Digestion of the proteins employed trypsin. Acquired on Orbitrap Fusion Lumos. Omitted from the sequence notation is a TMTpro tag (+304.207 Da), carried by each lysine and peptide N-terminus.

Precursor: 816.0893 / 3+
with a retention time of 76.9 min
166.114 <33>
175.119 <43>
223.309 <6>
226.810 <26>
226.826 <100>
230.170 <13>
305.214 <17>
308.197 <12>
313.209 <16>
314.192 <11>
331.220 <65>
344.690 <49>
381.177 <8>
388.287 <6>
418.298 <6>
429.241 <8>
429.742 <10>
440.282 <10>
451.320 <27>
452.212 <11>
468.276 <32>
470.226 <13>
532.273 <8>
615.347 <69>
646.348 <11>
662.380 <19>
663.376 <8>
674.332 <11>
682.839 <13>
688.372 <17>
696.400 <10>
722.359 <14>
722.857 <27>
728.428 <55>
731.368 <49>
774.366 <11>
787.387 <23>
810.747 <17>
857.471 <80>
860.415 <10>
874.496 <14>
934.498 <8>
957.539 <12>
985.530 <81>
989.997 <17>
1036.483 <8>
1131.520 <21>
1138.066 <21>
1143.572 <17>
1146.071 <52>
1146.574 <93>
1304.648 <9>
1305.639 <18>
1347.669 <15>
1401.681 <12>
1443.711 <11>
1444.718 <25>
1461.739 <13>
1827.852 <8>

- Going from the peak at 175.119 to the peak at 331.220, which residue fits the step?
  The difference is 156.101, which corresponds to arginine (R), residue mass 156.101.

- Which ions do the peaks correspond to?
  175.119: y1, 331.220: y2, 166.114: y2++, 688.372: y5, 344.690: y5++, 682.839: y11++, 1461.739: y12, 731.368: y12++, 989.997: y16++, 468.276: b1, 615.347: b2, 728.428: b3, 857.471: b4, 985.530: b5, 313.209: y2-H2O, 314.192: y2-NH3, 674.332: y11-NH3++, 1443.711: y12-H2O, 722.359: y12-H2O++, 722.857: y12-NH3++, 440.282: a1, 957.539: a5, 308.197: internal PPL, 452.212: internal EQPP, 305.214: tag ion

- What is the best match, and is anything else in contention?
  YFIEQPPLTSYDELDRR
Reliability: firm
Lower-ranked matches: none in contention

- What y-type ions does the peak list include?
  y1, y2, y5, y11, y12 and y16.

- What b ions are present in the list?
  b1, b2, b3, b4 and b5.